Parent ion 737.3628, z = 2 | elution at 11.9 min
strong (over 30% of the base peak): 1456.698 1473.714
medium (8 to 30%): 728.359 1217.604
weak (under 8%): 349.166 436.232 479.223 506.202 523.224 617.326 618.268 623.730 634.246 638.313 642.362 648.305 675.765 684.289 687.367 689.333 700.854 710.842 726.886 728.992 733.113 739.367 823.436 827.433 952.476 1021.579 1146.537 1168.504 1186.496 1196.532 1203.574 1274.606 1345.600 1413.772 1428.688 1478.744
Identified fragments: y7 at 823.436, y10 +HEQ at 1217.604, y11 +G at 1274.606, b5 at 523.224, b11 at 1186.496, b5-NH3 at 506.202, b6-NH3 at 634.246, b11-H2O at 1168.504, precursor-H2O 2+ at 728.359
Proposed sequence: QAGHEQSGVYELR (prob. 90%)
Matched intensity: 15%
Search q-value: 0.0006
Neutral mass: 1472.711 Da

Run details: Sample organism: Homo sapiens. Peptides were generated by digestion with trypsin. MS instrument: maXis.